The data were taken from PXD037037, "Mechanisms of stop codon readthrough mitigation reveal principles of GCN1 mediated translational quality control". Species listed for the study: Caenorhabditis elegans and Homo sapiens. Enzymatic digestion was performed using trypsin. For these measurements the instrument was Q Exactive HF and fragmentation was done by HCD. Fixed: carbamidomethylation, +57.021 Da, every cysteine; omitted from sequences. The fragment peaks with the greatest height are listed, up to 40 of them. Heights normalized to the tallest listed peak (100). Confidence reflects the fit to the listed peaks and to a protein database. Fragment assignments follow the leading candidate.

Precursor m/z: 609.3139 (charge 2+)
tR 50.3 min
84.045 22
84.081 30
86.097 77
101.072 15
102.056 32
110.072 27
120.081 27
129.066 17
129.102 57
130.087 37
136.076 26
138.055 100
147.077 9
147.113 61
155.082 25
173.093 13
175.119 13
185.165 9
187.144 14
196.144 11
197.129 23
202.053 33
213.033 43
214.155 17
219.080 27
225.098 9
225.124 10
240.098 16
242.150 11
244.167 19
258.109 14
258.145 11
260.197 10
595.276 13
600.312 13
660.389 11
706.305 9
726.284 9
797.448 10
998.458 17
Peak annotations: {"y1": 147.113, "y2": 260.197, "y6": 660.389, "y7": 797.448, "b2": 258.109, "y1-18": 129.102, "y1-17": 130.087, "b2-18": 240.098, "b6-18": 726.284, "a1": 102.056, "precursor-18^2": 600.312, "immonium E-18": 84.045, "immonium K-17": 84.081, "immonium L/I": 86.097, "immonium Q": 101.072, "immonium H": 110.072, "immonium Y": 136.076}
Interpretation: EQYHDALTIK
Conf.: confident, 99%
Modifications: none | Elemental formula: C54H84N14O18 | Precursor mass error: +3.6 ppm | Bonds covered: 5 of 9 | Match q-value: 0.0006 | Measured neutral mass: 1216.613 Da